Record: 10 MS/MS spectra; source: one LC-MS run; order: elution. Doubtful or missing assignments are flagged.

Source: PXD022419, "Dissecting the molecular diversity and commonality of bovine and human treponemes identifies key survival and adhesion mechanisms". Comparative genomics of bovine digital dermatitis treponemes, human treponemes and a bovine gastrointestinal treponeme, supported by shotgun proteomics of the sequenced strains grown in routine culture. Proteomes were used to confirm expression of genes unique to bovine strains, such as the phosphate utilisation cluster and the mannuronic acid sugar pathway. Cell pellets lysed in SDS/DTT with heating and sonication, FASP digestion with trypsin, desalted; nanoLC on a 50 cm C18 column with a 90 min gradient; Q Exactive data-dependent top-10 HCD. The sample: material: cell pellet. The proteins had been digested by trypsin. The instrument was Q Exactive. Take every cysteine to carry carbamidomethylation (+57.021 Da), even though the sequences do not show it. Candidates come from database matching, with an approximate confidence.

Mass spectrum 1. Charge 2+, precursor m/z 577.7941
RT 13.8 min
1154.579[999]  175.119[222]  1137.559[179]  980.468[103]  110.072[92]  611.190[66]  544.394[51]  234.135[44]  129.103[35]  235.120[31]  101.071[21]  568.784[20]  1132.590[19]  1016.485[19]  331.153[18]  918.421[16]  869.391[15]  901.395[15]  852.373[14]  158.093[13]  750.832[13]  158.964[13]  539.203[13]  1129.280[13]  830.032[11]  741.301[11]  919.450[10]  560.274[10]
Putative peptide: GASEEDLKKR + a sodium ion in place of a proton (+21.982 Da) (site open) [possible]
Fragment matches:
1154.579[999](precursor)  175.119[222](y1)  1137.559[179](unassigned)  980.468[103](b9)  110.072[92](unassigned)  611.190[66](b6)  544.394[51](y4)  234.135[44](unassigned)  129.103[35](unassigned)  235.120[31](unassigned)  101.071[21](a2)  568.784[20](precursor-H2O(2+))  1132.590[19](unassigned)  1016.485[19](unassigned)  331.153[18](unassigned)  918.421[16](unassigned)  869.391[15](unassigned)  901.395[15](unassigned)  852.373[14](b8)  158.093[13](y1-NH3)  750.832[13](unassigned)  158.964[13](unassigned)  539.203[13](unassigned)  1129.280[13](unassigned)  830.032[11](unassigned)  741.301[11](unassigned)  919.450[10](unassigned)  560.274[10](unassigned)

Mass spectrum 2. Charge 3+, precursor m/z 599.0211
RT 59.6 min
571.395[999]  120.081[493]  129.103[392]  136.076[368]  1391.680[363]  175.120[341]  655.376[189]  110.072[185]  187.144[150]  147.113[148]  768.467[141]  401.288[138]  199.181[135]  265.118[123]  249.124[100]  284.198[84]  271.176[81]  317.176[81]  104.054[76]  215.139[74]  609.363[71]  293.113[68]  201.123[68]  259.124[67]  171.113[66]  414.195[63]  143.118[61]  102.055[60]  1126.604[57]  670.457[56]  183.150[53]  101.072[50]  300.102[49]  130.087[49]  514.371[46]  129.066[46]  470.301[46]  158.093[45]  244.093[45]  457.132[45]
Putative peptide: KLLDQGIAGDNVGLLLR [confident]
Fragment matches:
571.395[999](y5)  120.081[493](unassigned)  129.103[392](unassigned)  136.076[368](unassigned)  1391.680[363](unassigned)  175.120[341](y1)  655.376[189](b6)  110.072[185](unassigned)  187.144[150](unassigned)  147.113[148](unassigned)  768.467[141](b7)  401.288[138](y3)  199.181[135](unassigned)  265.118[123](unassigned)  249.124[100](unassigned)  284.198[84](GLL internal)  271.176[81](y2-NH3)  317.176[81](unassigned)  104.054[76](unassigned)  215.139[74](unassigned)  609.363[71](unassigned)  293.113[68](unassigned)  201.123[68](unassigned)  259.124[67](unassigned)  171.113[66](unassigned)  414.195[63](unassigned)  143.118[61](unassigned)  102.055[60](unassigned)  1126.604[57](unassigned)  670.457[56](y6)  183.150[53](unassigned)  101.072[50](imm Q)  300.102[49](unassigned)  130.087[49](unassigned)  514.371[46](y4)  129.066[46](unassigned)  470.301[46](b4)  158.093[45](y1-NH3)  244.093[45](AGD internal)  457.132[45](unassigned)

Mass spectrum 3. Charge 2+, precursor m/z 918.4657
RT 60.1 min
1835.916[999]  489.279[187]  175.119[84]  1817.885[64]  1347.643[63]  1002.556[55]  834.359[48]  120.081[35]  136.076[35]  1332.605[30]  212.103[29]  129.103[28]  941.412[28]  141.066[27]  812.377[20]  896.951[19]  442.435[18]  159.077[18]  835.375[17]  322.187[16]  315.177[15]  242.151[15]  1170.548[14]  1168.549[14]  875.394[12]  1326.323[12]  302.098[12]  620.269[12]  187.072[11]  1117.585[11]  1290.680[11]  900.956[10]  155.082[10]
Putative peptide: GNPTVEVDVVLSDGSLGR with a sodium ion in place of a proton (+21.982 Da); the site is not settled [possible]
Fragment matches:
1835.916[999](precursor)  489.279[187](y5)  175.119[84](y1)  1817.885[64](unassigned)  1347.643[63](b13)  1002.556[55](y10)  834.359[48](b8)  120.081[35](unassigned)  136.076[35](unassigned)  1332.605[30](unassigned)  212.103[29](unassigned)  129.103[28](unassigned)  941.412[28](unassigned)  141.066[27](unassigned)  812.377[20](unassigned)  896.951[19](unassigned)  442.435[18](unassigned)  159.077[18](unassigned)  835.375[17](unassigned)  322.187[16](unassigned)  315.177[15](unassigned)  242.151[15](unassigned)  1170.548[14](unassigned)  1168.549[14](unassigned)  875.394[12](unassigned)  1326.323[12](unassigned)  302.098[12](unassigned)  620.269[12](b6)  187.072[11](unassigned)  1117.585[11](y11)  1290.680[11](unassigned)  900.956[10](unassigned)  155.082[10](unassigned)

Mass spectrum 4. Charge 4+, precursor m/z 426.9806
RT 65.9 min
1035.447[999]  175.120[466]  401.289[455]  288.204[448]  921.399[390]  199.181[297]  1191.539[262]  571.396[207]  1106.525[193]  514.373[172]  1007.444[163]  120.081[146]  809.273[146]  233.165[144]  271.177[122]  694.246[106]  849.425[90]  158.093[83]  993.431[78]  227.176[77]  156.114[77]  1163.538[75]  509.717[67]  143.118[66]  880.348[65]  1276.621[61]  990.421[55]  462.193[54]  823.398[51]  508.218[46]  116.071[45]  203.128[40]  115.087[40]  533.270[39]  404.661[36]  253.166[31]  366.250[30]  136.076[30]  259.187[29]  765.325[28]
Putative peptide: LLDQGIAGDNVGLLLR and a calcium ion in place of two protons (+37.947 Da), position not fixed by the fragments [probable]
Fragment matches:
1035.447[999](b10)  175.120[466](y1)  401.289[455](y3)  288.204[448](y2)  921.399[390](b9)  199.181[297](a2)  1191.539[262](b12)  571.396[207](y5)  1106.525[193](unassigned)  514.373[172](y4)  1007.444[163](a10)  120.081[146](unassigned)  809.273[146](unassigned)  233.165[144](unassigned)  271.177[122](y2-NH3)  694.246[106](unassigned)  849.425[90](unassigned)  158.093[83](y1-NH3)  993.431[78](unassigned)  227.176[77](b2)  156.114[77](unassigned)  1163.538[75](a12)  509.717[67](unassigned)  143.118[66](unassigned)  880.348[65](unassigned)  1276.621[61](unassigned)  990.421[55](unassigned)  462.193[54](unassigned)  823.398[51](unassigned)  508.218[46](unassigned)  116.071[45](unassigned)  203.128[40](unassigned)  115.087[40](unassigned)  533.270[39](y10(2+))  404.661[36](unassigned)  253.166[31](unassigned)  366.250[30](unassigned)  136.076[30](unassigned)  259.187[29](unassigned)  765.325[28](unassigned)

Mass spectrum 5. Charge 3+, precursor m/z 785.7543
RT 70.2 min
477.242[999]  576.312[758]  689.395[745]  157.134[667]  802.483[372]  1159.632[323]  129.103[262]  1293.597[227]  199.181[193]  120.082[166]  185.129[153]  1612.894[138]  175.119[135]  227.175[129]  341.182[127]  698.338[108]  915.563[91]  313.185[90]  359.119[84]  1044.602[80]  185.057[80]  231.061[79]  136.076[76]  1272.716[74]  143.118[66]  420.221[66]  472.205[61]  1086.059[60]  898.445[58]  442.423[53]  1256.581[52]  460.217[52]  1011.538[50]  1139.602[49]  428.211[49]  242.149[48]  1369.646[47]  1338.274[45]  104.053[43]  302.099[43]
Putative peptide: ALN(deam)DAGISPDKIDEILLVGGSTR [probable]
Fragment matches:
477.242[999](y5)  576.312[758](y6)  689.395[745](y7)  157.134[667](a2)  802.483[372](y8)  1159.632[323](y11)  129.103[262](unassigned)  1293.597[227](unassigned)  199.181[193](IL-CO internal)  120.082[166](unassigned)  185.129[153](b2)  1612.894[138](y15)  175.119[135](y1)  227.175[129](IL internal)  341.182[127](PDK internal)  698.338[108](PDKIDE internal)  915.563[91](y9)  313.185[90](unassigned)  359.119[84](N(deam)DAG internal)  1044.602[80](y10)  185.057[80](unassigned)  231.061[79](N(deam)D internal)  136.076[76](unassigned)  1272.716[74](y12)  143.118[66](unassigned)  420.221[66](y4)  472.205[61](unassigned)  1086.059[60](y21(2+))  898.445[58](unassigned)  442.423[53](unassigned)  1256.581[52](unassigned)  460.217[52](y5-NH3)  1011.538[50](unassigned)  1139.602[49](unassigned)  428.211[49](SPDK internal)  242.149[48](AGI internal)  1369.646[47](unassigned)  1338.274[45](unassigned)  104.053[43](unassigned)  302.099[43](N(deam)DA internal)

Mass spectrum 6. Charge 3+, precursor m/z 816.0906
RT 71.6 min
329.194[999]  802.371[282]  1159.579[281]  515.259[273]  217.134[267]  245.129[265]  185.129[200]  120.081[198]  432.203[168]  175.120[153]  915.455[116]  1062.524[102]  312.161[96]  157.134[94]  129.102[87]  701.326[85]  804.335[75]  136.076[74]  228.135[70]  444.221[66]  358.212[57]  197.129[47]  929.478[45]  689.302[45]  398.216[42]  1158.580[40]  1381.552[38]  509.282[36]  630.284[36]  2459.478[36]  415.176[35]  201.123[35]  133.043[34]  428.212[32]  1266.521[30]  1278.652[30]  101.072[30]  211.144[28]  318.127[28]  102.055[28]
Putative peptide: IALSSSASTEINLPFITADAN(deam)GPR [probable]
Fragment matches:
329.194[999](y3)  802.371[282](y8)  1159.579[281](y11)  515.259[273](y5)  217.134[267](PF-CO internal)  245.129[265](PF internal)  185.129[200](b2)  120.081[198](imm F)  432.203[168](unassigned)  175.120[153](y1)  915.455[116](y9)  1062.524[102](y10)  312.161[96](unassigned)  157.134[94](a2)  129.102[87](unassigned)  701.326[85](y7)  804.335[75](unassigned)  136.076[74](unassigned)  228.135[70](IN internal)  444.221[66](y4)  358.212[57](LPF internal)  197.129[47](unassigned)  929.478[45](unassigned)  689.302[45](unassigned)  398.216[42](unassigned)  1158.580[40](y23-NH3(2+))  1381.552[38](unassigned)  509.282[36](unassigned)  630.284[36](y6)  2459.478[36](unassigned)  415.176[35](unassigned)  201.123[35](LS internal)  133.043[34](unassigned)  428.212[32](unassigned)  1266.521[30](unassigned)  1278.652[30](unassigned)  101.072[30](unassigned)  211.144[28](LP internal)  318.127[28](unassigned)  102.055[28](imm E)

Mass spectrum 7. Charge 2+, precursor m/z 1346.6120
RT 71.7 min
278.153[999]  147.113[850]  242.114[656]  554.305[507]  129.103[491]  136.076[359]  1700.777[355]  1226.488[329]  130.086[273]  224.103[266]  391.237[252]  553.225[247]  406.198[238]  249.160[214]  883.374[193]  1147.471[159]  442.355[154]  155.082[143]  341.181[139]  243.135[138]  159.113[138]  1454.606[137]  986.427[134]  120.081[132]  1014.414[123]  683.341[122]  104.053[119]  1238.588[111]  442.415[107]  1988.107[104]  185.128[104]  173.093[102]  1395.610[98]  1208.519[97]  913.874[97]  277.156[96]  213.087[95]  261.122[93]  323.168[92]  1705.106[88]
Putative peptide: ATSVGDEGGFAPDLDNEQALEYIMK, carrying a sodium ion in place of a proton (+21.982 Da) at an undetermined site [possible]
Fragment matches:
278.153[999](y2)  147.113[850](y1)  242.114[656](b3-H2O)  554.305[507](y4)  129.103[491](y1-H2O)  136.076[359](imm Y)  1700.777[355](unassigned)  1226.488[329](b13)  130.086[273](y1-NH3)  224.103[266](unassigned)  391.237[252](y3)  553.225[247](b6)  406.198[238](LEY internal)  249.160[214](YI-CO internal)  883.374[193](unassigned)  1147.471[159](unassigned)  442.355[154](unassigned)  155.082[143](b2-H2O)  341.181[139](b4-H2O)  243.135[138](LE internal)  159.113[138](unassigned)  1454.606[137](b15)  986.427[134](unassigned)  120.081[132](imm F)  1014.414[123](b11)  683.341[122](y5)  104.053[119](imm M)  1238.588[111](unassigned)  442.415[107](unassigned)  1988.107[104](unassigned)  185.128[104](AL internal)  173.093[102](b2)  1395.610[98](unassigned)  1208.519[97](y22-NH3(2+))  913.874[97](unassigned)  277.156[96](YI internal)  213.087[95](PD internal)  261.122[93](y2-NH3)  323.168[92](unassigned)  1705.106[88](unassigned)

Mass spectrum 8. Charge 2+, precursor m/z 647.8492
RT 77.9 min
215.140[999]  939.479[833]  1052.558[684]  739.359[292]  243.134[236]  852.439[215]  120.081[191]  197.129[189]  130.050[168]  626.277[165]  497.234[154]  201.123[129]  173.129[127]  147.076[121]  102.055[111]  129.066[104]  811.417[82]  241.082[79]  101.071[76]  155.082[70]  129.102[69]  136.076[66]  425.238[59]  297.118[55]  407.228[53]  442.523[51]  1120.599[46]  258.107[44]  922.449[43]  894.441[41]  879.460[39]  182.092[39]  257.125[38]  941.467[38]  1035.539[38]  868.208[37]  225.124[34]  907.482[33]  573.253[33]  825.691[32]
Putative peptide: EIISLLESIQQ + a sodium ion in place of a proton (+21.982 Da) (site open) [probable]
Fragment matches:
215.140[999](a2)  939.479[833](y8)  1052.558[684](y9)  739.359[292](y6)  243.134[236](b2)  852.439[215](y7)  120.081[191](unassigned)  197.129[189](unassigned)  130.050[168](y1-NH3)  626.277[165](y5)  497.234[154](unassigned)  201.123[129](IS internal)  173.129[127](IS-CO internal)  147.076[121](y1)  102.055[111](a1)  129.066[104](y1-H2O)  811.417[82](unassigned)  241.082[79](unassigned)  101.071[76](imm Q)  155.082[70](unassigned)  129.102[69](unassigned)  136.076[66](unassigned)  425.238[59](b4-H2O)  297.118[55](unassigned)  407.228[53](unassigned)  442.523[51](unassigned)  1120.599[46](unassigned)  258.107[44](y2-NH3)  922.449[43](y8-NH3)  894.441[41](unassigned)  879.460[39](unassigned)  182.092[39](unassigned)  257.125[38](y2-H2O)  941.467[38](unassigned)  1035.539[38](y9-NH3)  868.208[37](unassigned)  225.124[34](b2-H2O)  907.482[33](b8)  573.253[33](unassigned)  825.691[32](unassigned)

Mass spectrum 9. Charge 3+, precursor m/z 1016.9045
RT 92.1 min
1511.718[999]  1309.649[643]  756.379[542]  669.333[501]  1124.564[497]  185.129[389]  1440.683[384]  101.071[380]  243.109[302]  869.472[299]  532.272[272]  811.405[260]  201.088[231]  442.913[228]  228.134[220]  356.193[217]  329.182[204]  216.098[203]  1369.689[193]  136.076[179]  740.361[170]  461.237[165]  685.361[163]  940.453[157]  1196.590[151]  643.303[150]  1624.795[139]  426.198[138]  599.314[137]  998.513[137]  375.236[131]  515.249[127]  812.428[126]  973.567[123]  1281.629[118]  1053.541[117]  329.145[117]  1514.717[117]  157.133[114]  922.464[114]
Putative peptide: unknown

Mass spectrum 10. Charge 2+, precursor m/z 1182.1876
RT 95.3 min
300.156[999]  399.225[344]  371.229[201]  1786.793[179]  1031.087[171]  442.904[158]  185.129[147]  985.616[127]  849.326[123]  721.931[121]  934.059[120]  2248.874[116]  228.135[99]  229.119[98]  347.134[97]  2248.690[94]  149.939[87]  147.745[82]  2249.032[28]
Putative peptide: AIDVVPDPLKTLDALIELGITR with an M+1 precursor [possible]
Fragment matches:
300.156[999](b3)  399.225[344](b4)  371.229[201](a4)  1786.793[179](unassigned)  1031.087[171](unassigned)  442.904[158](unassigned)  185.129[147](b2)  985.616[127](y9)  849.326[123](unassigned)  721.931[121](y13(2+))  934.059[120](unassigned)  2248.874[116](unassigned)  228.135[99](unassigned)  229.119[98](ID internal)  347.134[97](unassigned)  2248.690[94](unassigned)  149.939[87](unassigned)  147.745[82](unassigned)  2249.032[28](unassigned)